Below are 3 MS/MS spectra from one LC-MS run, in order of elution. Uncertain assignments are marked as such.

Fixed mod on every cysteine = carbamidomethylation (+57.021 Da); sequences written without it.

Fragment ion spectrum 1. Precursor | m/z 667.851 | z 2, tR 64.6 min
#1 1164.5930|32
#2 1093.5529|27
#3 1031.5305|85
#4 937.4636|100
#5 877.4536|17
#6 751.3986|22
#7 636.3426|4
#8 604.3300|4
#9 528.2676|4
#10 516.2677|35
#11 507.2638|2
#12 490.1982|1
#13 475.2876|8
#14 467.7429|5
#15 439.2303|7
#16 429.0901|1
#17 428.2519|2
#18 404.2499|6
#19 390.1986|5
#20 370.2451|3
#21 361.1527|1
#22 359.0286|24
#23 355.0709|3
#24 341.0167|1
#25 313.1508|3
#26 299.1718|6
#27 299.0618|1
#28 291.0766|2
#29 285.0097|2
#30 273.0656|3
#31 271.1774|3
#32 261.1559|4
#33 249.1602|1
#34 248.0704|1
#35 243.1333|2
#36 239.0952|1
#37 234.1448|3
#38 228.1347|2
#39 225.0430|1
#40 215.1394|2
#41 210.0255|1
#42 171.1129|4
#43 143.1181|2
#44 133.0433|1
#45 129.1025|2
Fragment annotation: y2 = 234.1448; y4 = 404.2499; y5 = 475.2876; y6 = 604.3300; y7 = 751.3986; y9 = 937.4636; y11 = 1093.5529; y12 = 1164.5930; b2 = 171.1129; b4 = 299.1718; y1-H2O = 129.1025; a2 = 143.1181; a4 = 271.1774; int(AGV) = 228.1347
Possible peptides:
1) VAAGVGEFEAGISK	99%
Modified residues: none | Chemical formula: C59H95N15O20 | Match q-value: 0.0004 | Measured neutral mass: 1333.687 Da | Peptide ends: one end was not made by the enzyme

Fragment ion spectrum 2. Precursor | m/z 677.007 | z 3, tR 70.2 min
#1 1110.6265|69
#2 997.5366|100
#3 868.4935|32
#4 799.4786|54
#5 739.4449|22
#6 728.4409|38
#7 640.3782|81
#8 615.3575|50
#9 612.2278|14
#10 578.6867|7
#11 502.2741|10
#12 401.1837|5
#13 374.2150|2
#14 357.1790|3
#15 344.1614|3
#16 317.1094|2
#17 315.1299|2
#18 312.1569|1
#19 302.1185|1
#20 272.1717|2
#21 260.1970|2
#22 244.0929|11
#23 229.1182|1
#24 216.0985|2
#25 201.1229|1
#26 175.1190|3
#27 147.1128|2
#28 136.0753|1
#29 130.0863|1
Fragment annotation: y1 = 175.1190; y3 = 374.2150; y4 = 502.2741; y5 = 615.3575; y6 = 728.4409; y7 = 799.4786; b3 = 302.1185; b4 = 401.1837; int(PM[Oxidation]V) = 344.1614
Possible peptides:
1) GPM[Oxidation]VSAQESQAQAILQQAR	20%
2) GP[Oxidation]MVSAQESQAQAILQQAR	15%
Measured neutral mass: 2027.999 Da

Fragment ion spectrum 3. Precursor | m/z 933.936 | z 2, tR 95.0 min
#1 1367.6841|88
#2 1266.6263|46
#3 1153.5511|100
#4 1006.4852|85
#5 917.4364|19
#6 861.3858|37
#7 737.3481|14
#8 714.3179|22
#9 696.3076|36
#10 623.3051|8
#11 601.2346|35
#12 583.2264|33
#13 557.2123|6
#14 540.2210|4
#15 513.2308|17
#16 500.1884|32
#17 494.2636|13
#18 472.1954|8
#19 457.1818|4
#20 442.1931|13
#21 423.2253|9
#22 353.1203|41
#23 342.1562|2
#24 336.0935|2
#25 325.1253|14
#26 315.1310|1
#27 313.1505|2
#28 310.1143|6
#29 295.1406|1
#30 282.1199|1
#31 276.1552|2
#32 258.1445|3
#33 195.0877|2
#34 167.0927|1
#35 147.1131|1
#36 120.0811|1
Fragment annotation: y1 = 147.1131; y2 = 276.1552; y3 = 423.2253; y4 = 494.2636; y5 = 623.3051; y6 = 737.3481; y9 = 1006.4852; y10 = 1153.5511; y11 = 1266.6263; y12 = 1367.6841; b3 = 353.1203; b4 = 500.1884; b5 = 601.2346; b6 = 714.3179; b7 = 861.3858; y2-H2O = 258.1445; y8-H2O = 917.4364; b5-H2O = 583.2264; b6-H2O = 696.3076; a3 = 325.1253; a4 = 472.1954; int(GH-CO) = 167.0927; int(GH) = 195.0877; int(PTN-H2O) = 295.1406; int(PTN) = 313.1505; int(NEA) = 315.1310; int(GHF) = 342.1562; int(PTNE) = 442.1931; int(PTNEA) = 513.2308; imm(F) = 120.0811
Possible peptides:
1) [Carbamyl]-DGHFTLFAPTNEAFEK	90%
Modified residues: carbamylation on the N-terminus | Chemical formula: C85H119N21O27 | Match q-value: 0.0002 | Protein match: Periostin (POSTN, Q15063) | Measured neutral mass: 1865.857 Da

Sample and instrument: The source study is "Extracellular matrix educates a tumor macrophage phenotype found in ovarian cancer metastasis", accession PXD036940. Organism of origin: Homo sapiens. Decellularized tissue sections; ECM enriched, solubilized in 8 M urea, reduced, alkylated, Lys-C and trypsin digested; label-free nanoUPLC-MS/MS (Orbitrap), Mascot search. The sample: clinical group: ovarian cancer metastasis; extract: ECM enrichment, urea solubilization, trypsin digest. Proteolysis was carried out with trypsin. Recorded on Q Exactive.